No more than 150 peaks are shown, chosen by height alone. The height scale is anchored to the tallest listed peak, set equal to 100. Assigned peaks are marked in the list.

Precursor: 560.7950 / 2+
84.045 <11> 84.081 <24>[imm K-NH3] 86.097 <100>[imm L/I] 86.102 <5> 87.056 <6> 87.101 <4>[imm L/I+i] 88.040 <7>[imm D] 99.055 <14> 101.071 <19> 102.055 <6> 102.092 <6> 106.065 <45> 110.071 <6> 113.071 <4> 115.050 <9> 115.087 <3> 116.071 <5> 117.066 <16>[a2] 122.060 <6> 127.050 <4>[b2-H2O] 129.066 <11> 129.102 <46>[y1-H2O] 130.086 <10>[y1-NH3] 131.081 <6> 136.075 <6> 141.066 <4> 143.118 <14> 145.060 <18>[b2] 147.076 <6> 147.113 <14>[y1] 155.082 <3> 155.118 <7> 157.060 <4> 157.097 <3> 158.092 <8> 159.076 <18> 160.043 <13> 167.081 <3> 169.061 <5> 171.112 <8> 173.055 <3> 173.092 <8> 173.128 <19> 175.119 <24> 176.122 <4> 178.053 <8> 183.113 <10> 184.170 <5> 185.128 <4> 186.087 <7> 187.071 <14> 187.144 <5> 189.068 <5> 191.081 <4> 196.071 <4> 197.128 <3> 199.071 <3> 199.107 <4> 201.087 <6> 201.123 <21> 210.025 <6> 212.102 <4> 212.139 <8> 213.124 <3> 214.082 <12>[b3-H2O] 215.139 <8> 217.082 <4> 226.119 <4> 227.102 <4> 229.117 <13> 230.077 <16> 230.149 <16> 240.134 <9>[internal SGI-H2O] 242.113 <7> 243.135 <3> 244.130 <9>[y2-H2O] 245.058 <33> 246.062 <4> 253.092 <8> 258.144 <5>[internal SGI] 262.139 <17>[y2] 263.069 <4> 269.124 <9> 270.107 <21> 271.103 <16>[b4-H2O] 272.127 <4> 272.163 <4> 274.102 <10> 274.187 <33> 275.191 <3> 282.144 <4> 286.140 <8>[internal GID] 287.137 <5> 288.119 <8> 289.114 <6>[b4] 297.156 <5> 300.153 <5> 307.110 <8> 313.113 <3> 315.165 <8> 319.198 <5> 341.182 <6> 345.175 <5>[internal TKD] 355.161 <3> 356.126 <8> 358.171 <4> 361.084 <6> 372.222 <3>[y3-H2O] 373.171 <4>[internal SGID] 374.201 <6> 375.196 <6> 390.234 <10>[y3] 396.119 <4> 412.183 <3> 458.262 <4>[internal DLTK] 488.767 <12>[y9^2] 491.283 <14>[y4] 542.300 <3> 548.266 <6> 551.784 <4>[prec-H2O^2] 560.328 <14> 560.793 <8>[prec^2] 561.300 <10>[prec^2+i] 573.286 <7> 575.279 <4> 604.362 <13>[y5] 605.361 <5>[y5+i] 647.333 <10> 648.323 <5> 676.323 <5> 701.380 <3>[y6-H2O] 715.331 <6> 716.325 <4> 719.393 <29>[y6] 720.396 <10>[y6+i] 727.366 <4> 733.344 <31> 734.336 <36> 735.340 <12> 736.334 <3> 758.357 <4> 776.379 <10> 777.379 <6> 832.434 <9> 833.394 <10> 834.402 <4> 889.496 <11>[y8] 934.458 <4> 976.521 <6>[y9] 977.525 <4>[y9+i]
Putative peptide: GSSGIDLTKDK (very strong)
Chemical formula: C46H81N13O19 | Error: -1.5 ppm | Cleavages seen: 9 of 10 | Protein match: Chaperone protein DnaK (dnaK, A0QQC8) | Measured neutral mass: 1119.575 Da

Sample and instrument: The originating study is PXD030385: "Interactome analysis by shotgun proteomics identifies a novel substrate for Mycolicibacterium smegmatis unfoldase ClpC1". Sample: Mycolicibacterium smegmatis MC2 155. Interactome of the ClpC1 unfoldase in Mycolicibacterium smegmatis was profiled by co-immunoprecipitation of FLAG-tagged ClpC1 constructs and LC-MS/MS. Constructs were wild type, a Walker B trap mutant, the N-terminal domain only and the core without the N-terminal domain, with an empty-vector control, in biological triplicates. Conditions of this sample: strain: MC2155; treatment: anti-FLAG co-immunoprecipitation. The sample was digested using trypsin. What were the spectra measured on? Q Exactive.